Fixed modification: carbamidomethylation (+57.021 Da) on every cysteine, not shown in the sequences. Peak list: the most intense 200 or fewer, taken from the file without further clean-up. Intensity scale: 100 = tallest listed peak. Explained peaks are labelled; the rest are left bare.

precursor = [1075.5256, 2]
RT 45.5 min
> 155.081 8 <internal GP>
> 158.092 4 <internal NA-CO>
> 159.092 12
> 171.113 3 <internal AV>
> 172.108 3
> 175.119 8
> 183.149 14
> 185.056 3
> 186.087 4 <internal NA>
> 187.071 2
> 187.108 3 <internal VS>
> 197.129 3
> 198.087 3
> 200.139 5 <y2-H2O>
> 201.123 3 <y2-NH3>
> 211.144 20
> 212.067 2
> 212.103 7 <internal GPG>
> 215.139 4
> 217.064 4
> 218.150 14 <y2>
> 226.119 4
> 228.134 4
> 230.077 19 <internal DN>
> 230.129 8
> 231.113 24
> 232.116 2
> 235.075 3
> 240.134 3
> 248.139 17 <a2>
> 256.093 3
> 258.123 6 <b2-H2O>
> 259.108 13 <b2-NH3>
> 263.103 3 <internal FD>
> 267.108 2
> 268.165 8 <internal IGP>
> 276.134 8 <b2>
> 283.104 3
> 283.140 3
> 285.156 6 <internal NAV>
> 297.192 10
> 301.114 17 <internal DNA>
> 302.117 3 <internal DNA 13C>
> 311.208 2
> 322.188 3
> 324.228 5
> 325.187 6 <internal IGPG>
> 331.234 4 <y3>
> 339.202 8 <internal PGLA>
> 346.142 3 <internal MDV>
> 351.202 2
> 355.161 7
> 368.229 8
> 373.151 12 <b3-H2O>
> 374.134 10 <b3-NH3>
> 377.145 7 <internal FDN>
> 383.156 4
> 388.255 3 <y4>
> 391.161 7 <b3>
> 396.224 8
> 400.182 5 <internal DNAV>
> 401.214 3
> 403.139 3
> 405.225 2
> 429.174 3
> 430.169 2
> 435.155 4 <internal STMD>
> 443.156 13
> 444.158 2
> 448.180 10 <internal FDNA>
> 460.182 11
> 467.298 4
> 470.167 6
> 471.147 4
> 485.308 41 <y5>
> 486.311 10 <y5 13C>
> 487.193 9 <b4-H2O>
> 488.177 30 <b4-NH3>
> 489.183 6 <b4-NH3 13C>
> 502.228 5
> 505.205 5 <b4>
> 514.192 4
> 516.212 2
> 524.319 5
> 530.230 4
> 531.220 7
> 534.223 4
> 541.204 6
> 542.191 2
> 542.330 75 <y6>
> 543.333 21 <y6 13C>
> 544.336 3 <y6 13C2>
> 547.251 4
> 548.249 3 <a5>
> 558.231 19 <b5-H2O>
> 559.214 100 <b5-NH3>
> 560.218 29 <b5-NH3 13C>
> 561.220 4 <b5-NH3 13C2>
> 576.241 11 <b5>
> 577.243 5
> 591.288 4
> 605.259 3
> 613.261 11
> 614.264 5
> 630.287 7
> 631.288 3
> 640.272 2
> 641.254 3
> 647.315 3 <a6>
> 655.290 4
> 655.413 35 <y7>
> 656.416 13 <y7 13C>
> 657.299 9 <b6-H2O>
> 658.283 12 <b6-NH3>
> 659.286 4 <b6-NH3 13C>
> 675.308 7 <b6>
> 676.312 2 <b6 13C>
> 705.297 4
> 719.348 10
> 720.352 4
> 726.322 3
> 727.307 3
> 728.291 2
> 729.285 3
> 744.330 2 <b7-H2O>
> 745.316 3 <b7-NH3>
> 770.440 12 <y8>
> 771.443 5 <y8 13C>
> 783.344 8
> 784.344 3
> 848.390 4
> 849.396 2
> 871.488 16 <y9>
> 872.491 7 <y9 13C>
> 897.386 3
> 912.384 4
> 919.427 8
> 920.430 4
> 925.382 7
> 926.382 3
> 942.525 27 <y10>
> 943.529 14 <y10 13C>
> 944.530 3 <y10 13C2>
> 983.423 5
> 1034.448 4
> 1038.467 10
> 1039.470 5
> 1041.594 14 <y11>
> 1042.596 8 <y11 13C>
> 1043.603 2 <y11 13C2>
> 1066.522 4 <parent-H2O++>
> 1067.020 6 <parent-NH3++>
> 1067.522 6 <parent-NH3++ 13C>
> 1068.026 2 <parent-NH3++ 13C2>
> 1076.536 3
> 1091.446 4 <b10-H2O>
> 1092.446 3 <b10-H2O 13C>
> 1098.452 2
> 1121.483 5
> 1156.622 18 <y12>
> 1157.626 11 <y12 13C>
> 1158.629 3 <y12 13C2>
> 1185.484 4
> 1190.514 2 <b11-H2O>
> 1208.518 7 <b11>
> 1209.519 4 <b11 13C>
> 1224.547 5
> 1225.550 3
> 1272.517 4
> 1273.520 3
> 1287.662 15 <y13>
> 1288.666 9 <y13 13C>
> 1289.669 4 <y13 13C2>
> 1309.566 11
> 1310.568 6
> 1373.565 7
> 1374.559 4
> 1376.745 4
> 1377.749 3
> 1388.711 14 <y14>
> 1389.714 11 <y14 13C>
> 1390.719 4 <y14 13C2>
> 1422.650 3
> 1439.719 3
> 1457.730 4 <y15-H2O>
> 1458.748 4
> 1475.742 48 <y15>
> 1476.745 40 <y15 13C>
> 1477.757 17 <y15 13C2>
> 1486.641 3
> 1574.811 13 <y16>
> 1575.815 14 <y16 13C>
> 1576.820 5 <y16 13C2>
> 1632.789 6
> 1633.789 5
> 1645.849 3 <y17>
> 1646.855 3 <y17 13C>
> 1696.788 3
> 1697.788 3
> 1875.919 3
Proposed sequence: QFDNAVSTMDVATDIGPGLAK (confident, 99%)
Molecular formula: C92H148N24O33S; Calculated mass: 2149.0361 Da; Explained intensity: 67%; Backbone bonds with an ion: 18 of 20; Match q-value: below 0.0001; Taxon: Aliivibrio salmonicida; Stretches of unproven order: Q1-F2, A20-K21
Looks chimeric with: FYHEQGYLWM(+15.99)SAPLITSSDAEGAGEM(+15.99)FR (3+), giving 175.12 (y1), 322.19 (y2), 577.24 (b4), 655.29 (y5), 705.30 (b5), 726.32 (y6), 783.34 (y7), 912.38 (y8), 925.38 (b7), 983.42 (y9), 1038.47 (b8), 1098.45 (y10), 1185.48 (y11), 1224.55 (b9), 1272.52 (y12), 1373.57 (y13), 1486.64 (y14), 1696.79 (y16)

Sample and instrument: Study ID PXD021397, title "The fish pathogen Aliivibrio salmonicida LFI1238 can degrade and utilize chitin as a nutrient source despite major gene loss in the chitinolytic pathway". Species of origin: Aliivibrio salmonicida LFI1238. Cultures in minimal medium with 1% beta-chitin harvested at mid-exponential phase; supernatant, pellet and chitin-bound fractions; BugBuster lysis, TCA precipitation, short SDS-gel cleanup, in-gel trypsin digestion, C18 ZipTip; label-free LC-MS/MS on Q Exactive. Conditions of this sample: strain: LFI1238; medium: minimal medium with 1% beta-chitin as sole carbon source; time: mid-exponential phase. Proteins were digested with trypsin. Instrument: Q Exactive; fragmentation: HCD.